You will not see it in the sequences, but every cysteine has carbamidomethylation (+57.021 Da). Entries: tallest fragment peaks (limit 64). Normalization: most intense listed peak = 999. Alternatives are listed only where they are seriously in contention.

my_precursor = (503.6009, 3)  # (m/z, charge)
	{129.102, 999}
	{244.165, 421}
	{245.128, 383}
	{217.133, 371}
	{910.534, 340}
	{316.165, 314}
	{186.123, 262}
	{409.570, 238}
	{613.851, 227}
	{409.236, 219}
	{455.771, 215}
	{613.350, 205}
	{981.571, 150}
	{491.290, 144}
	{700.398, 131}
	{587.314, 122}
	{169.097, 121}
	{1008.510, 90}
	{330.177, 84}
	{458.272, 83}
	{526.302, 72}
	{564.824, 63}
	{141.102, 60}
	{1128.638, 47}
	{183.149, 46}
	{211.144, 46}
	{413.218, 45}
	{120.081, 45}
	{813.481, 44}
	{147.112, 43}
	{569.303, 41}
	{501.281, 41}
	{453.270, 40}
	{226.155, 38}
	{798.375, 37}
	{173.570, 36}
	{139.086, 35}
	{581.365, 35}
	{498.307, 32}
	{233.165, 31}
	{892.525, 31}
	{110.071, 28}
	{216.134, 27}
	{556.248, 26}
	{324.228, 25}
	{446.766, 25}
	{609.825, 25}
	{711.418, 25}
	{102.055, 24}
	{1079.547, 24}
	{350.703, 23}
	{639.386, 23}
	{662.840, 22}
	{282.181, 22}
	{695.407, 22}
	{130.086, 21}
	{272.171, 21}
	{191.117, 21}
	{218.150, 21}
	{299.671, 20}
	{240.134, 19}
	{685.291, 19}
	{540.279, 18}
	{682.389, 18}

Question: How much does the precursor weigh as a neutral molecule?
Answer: First m/z − 1.00728, then × 3: 1507.781 Da.

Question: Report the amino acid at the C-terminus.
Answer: Residue: lysine (K).

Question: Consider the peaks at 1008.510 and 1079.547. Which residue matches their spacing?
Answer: The gap equals 71.037 and corresponds to alanine (A), which has a residue mass of 71.037.

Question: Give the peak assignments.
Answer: {"y1-H2O": 129.102, "y8-H3PO4": 910.534, "internal PFA": 316.165, "b2": 186.123, "y11-H3PO4 2+ 13C": 613.851, "y8-H3PO4 2+": 455.771, "y11-H3PO4 2+": 613.350, "y9-H3PO4": 981.571, "y9-H3PO4 2+": 491.290, "y6-H3PO4": 700.398, "y5-H3PO4": 587.314, "b2-NH3": 169.097, "y8": 1008.510, "y3-H3PO4": 330.177, "y4-H3PO4": 458.272, "internal PFAPL": 526.302, "y10-H3PO4 2+": 564.824, "y10-H3PO4": 1128.638, "b4-NH3": 413.218, "imm. F": 120.081, "y7-H3PO4": 813.481, "y1": 147.112, "b5": 501.281, "internal PLLE": 453.270, "y6": 798.375, "internal PLLEK": 581.365, "y2-H3PO4": 216.134, "y4": 556.248, "internal PLL": 324.228, "b7": 711.418, "imm. E": 102.055, "y9": 1079.547, "y6-H3PO4 2+": 350.703, "internal PFAPLL": 639.386, "internal APL": 282.181, "internal PLLEKN": 695.407, "y1-NH3": 130.086, "b6 2+": 299.671, "y5": 685.291, "y9 2+": 540.279}

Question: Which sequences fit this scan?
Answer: GKPFAPLLEKNS(+79.97)K - near certain

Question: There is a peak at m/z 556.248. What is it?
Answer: The peak at m/z 556.248 comes from y4, that is, the last 4 residues (KNSK), charge 1+.

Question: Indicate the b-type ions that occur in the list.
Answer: b2, b5, b6 and b7.

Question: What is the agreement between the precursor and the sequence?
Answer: We calculate m/z 503.6006, so the error is +0.6 ppm.

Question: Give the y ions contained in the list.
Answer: y1, y4, y5, y6, y8 and y9.